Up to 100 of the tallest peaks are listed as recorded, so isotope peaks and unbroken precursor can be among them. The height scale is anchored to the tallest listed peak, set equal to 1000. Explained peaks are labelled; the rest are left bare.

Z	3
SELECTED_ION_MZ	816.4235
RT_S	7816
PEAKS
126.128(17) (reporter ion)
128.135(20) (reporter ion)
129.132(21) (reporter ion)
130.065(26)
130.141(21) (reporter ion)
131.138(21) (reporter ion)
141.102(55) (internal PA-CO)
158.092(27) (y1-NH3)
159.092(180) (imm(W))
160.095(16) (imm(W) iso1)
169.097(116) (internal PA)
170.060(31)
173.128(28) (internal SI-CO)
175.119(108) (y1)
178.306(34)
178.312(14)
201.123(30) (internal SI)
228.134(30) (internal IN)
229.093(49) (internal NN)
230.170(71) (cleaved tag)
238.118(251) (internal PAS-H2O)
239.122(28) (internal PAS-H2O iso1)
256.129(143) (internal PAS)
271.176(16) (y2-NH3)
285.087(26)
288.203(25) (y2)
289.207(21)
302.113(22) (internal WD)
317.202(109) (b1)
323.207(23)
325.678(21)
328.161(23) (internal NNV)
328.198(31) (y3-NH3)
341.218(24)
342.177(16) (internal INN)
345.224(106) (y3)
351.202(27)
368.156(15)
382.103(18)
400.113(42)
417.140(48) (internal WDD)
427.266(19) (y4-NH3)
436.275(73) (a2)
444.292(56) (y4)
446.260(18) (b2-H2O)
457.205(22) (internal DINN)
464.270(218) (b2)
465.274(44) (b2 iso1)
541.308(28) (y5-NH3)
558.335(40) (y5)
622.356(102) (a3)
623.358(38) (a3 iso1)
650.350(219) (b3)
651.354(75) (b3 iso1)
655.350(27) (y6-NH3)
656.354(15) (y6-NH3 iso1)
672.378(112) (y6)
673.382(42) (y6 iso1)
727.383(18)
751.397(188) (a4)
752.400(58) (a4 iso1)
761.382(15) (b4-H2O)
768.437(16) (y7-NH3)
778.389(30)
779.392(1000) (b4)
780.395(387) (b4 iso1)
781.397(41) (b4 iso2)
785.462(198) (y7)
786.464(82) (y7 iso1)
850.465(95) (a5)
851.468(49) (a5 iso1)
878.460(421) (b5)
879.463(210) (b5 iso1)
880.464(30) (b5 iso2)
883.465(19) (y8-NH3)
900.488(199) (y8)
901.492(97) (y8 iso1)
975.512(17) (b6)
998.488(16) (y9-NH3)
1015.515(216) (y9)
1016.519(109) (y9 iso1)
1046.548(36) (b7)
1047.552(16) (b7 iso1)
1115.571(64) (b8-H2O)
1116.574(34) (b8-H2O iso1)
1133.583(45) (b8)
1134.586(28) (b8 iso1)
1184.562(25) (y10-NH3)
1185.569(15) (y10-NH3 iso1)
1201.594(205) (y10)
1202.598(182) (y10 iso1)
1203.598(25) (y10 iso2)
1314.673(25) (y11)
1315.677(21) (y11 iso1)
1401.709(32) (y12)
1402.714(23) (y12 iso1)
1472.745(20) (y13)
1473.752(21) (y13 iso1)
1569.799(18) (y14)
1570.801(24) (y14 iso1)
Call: [TMT6plex]-SFWEVPASIWDDINNVGLR
Confidence: 0.99
Elemental formula: C110[13C]4H168N27[15N]O32
Share of listed intensity explained: 95%
Cleavages seen: 18 of 18
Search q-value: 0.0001
Protein match: Dehydrogenase/reductase SDR family member 1 (Dhrs1, Q99L04)
Organism: Mus musculus
Precursor neutral mass: 2446.249 Da

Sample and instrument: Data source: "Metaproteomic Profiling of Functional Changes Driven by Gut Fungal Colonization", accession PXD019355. The sample was obtained from Mus musculus. The sample: material: jejunal tissue. Enzyme: trypsin. Fragmentation by HCD; spectra measured on Orbitrap Fusion Lumos.